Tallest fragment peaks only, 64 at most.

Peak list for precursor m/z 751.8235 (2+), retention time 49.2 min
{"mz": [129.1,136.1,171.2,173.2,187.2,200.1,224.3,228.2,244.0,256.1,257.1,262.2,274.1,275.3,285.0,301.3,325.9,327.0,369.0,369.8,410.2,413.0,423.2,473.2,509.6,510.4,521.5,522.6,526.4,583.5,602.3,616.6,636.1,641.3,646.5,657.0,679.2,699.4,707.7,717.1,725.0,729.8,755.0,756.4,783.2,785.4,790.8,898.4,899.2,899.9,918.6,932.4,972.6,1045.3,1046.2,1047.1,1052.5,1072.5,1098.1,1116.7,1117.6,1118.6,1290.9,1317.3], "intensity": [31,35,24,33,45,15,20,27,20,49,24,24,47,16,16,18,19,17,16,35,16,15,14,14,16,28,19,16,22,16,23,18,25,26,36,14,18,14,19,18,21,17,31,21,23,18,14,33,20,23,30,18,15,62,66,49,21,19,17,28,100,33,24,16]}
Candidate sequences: {"DASLAFFDDC[Carbamidomethyl]VDK": "99%"}
Formula: C65H95N15O24S
Theoretical neutral mass: 1501.6395 Da
Error: -4.7 ppm
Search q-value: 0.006
From protein: C-myc promoter-binding protein (DENND4A, Q7Z401)
Position in protein: 639-651
Protein's organism: Homo sapiens
Order not shown by the fragments: D1-A2, F7-D8, C10-V11, D12-K13
Peak identities: 1045.3 (y8+); 256.1 (b3-H2O+); 274.1 (b3+); 187.2 (b2+); 898.4 (y7+); 129.1 (y1-H2O+); 1116.7 (y9+); 636.1 (y5+); 262.2 (y2+); 899.2 (y7+ M+1); 521.5 (y4+)

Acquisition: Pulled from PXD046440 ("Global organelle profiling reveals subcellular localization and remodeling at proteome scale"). The study's record names Homo sapiens and Human coronavirus OC43. Experimental condition: strain: HEK293; material: cells. The peptides result from digestion with trypsin. The instrument was Orbitrap Fusion Lumos, and the fragmentation method was HCD. The fragment scans are low resolution (about ±0.5 m/z).